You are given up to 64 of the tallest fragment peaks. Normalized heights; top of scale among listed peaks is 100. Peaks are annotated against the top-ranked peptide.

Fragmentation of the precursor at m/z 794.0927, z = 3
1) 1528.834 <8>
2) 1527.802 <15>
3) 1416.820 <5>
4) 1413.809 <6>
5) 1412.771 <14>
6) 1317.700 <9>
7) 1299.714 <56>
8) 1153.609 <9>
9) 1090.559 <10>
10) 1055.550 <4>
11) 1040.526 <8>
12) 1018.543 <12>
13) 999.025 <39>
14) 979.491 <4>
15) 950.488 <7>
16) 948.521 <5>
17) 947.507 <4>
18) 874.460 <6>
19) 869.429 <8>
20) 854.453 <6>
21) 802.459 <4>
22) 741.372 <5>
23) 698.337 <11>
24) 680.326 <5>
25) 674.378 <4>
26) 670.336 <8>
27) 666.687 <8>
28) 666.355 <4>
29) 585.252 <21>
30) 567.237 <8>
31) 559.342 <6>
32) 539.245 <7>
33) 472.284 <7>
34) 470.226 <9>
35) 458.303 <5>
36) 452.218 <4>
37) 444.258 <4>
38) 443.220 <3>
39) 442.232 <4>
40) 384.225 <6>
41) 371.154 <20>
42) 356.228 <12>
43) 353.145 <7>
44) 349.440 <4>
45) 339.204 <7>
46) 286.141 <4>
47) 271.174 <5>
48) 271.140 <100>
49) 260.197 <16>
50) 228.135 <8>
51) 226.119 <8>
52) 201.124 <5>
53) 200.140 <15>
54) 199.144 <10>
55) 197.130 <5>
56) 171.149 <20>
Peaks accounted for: 260.197: y2 +LK, 559.342: y5 +IAD, 674.378: y6 +D, 802.459: y7 +K, 1018.543: y9 +SE, 1299.714: y12 +PAL, 1527.802: y14 +DL, 950.488: y18++, 999.025: y19++ +P, 1055.550: y20++ +L, 271.140: b3 +GVN, 384.225: b4 +L, 271.174: y5-H2O++, 1153.609: y22-NH3++, 356.228: a4, 200.140: internal NL-CO, 201.124: internal LS, 228.135: internal NL, 371.154: internal PGTD, 470.226: internal PGTDV, 585.252: internal PGTDVD
Sequence: GVNLPGTDVDLPALSEKDIADLK [90%]
Mods: none; Matched intensity: 61%; Cleavages seen: 10 of 22; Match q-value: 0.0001; Source protein: Pyruvate kinase (ASPBRDRAFT_29814, A0A1L9UMT3); Location: 192-214; Neutral mass: 2379.256 Da

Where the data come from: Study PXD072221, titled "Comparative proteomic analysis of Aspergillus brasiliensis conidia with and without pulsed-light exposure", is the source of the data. The analysed material came from Aspergillus brasiliensis CBS 101740. Recorded for this sample: strain: CBS 101740; material: conidia; treatment: pulsed light; dose: 1.24 J/cm2. Cleavage enzyme: trypsin. The measurements were made on Q Exactive HF.